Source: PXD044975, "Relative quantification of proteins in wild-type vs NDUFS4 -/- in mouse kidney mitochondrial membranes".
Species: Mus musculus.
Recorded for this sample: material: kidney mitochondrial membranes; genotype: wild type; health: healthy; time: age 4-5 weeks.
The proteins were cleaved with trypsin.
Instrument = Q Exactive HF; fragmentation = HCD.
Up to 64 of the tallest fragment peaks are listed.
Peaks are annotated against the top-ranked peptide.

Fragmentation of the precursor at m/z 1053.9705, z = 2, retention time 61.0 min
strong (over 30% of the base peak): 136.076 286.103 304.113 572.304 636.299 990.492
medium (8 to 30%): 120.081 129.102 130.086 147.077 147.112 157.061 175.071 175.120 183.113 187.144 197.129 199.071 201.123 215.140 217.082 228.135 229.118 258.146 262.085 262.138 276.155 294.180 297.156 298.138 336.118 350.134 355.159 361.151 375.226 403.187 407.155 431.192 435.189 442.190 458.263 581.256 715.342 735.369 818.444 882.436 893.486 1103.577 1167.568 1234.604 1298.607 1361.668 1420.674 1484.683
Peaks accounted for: 147.11 (y1 +K), 276.16 (y2 +E), 375.23 (y3 +V), 636.30 (y5 +NM(ox)), 735.37 (y6 +V), 882.44 (y7 +F), 1167.57 (y10 +LGD), 1298.61 (y11 +M), 1484.68 (y13 +DA), 175.07 (b2 +SS), 304.11 (b3 +E), 129.10 (y1-H2O), 130.09 (y1-NH3), 258.15 (y2-H2O), 458.26 (y4-CH4SO), 572.30 (y5-CH4SO), 818.44 (y7-CH4SO), 990.49 (y9-CH4SO), 1103.58 (y10-CH4SO), 1234.60 (y11-CH4SO), 1420.67 (y13-CH4SO), 157.06 (b2-H2O), 286.10 (b3-H2O), 442.19 (b5-H2O), 147.08 (a2), 199.07 (SE-H2O internal), 201.12 (EV-CO internal), 217.08 (SE internal), 229.12 (EV internal), 262.09 (NM(ox) internal), 336.12 (GYD internal), 350.13 (YDA internal), 361.15 (VNM(ox) internal), 407.16 (GYDA internal), 431.19 (DAML internal), 435.19 (VGYD internal), 120.08 (immonium F), 136.08 (immonium Y)
Proposed sequence: SSEVGYDAMLGDFVNM(ox)VEK (almost certain)
Elemental formula: C90H139N21O33S2 | Theoretical neutral mass: 2105.9286 Da | Error: -1.0 ppm | Backbone bonds with an ion: 11 of 18 | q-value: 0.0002 | Taxon: Mus musculus | Observed mass: 2105.926 Da | Peptide ends: one end was not made by the enzyme | Order not shown by the fragments: V4-Y6, D7-A8, L10-D12, N15-M16